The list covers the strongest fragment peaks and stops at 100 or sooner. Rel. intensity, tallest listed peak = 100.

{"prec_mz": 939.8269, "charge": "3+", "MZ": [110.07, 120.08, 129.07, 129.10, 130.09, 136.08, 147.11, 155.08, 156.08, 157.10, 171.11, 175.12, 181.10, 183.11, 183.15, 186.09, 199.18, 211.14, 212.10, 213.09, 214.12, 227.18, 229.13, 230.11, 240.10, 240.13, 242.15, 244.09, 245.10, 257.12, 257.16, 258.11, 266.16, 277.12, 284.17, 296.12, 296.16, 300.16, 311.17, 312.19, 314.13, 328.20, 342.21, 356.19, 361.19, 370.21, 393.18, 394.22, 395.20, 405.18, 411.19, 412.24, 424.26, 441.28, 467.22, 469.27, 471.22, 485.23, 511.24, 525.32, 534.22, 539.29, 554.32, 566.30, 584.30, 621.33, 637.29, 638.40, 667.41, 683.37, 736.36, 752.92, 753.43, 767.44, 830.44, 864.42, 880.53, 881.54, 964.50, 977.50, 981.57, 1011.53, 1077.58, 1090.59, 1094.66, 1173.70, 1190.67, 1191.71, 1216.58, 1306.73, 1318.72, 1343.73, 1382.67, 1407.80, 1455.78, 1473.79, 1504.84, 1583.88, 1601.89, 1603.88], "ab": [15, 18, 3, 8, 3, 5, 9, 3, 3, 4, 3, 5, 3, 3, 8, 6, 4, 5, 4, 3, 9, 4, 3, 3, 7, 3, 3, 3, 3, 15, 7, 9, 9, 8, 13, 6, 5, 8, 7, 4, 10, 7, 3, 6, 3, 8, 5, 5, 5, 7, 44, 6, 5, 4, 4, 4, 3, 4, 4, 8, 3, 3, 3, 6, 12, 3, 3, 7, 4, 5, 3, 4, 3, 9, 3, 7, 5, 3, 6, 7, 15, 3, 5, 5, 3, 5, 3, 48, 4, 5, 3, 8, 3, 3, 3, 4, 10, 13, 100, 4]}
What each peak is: y1 +K = 147.11, y2 +H = 284.17, y3 +Q = 412.24, y4 +I = 525.32, y5 +I = 638.40, y6 +E = 767.44, y7 +L = 880.53, y8 +T = 981.57, y9 +L = 1094.66, y10 +P = 1191.71, y11 +D = 1306.73, y12 +T = 1407.80, y13 +P = 1504.84, y13++ = 752.92, y14 +P = 1601.89, b2 +VG = 157.10, b3 +G = 214.12, b5 +AA = 356.19, b6 +L = 469.27, b7 +D = 584.30, b8 +V = 683.37, b9 +F = 830.44, b12 +EQE = 1216.58, y1-NH3 = 130.09, y2-H2O = 266.16, y3-H2O = 394.22, y3-NH3 = 395.20, y10-H2O = 1173.70, y14-H2O = 1583.88, b7-H2O = 566.30, a2 = 129.10, a5 = 328.20, a6 = 441.28, GA internal = 129.07, PL-CO internal = 183.15, GGA internal = 186.09, II-CO internal = 199.18, PL internal = 211.14, DP internal = 213.09, II internal = 227.18, EQ-CO internal = 230.11, EQ-H2O internal = 240.10, IQ internal = 242.15, GGAA internal = 257.12, EQ internal = 258.11, FE internal = 277.12, PTD-H2O internal = 296.12, PPT internal = 296.16, ALD internal = 300.16, PLT internal = 312.19, PTD internal = 314.13, FEQ internal = 405.18, PPTD internal = 411.19, FEQE internal = 534.22, PLTLE internal = 554.32, PPTDPL internal = 621.33, PLTLEI internal = 667.41, imm H = 110.07, imm F = 120.08
Best hit: VGGAALDVFEQEPPTDPLTLEIIQHK
ID confidence: 0.99
Modifications: none
Elemental formula: C127H201N31O41
Precursor mass error: -0.3 ppm
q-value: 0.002
Observed mass: 2816.459 Da
Residues the ladder does not order: V1-G2, E10-E12

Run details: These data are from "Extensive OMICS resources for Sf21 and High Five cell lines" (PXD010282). Species in the dataset: Spodoptera frugiperda and Trichoplusia ni. The sample: strain: Sf21; material: cells; extract: tryptic peptides, high pH reversed-phase prefractionated; method: MaxQuant Andromeda peak list, HCD FTMS. Protein digestion was performed with trypsin. The peak lists were processed by MaxQuant, which moves fragments of known charge to their 1+ m/z.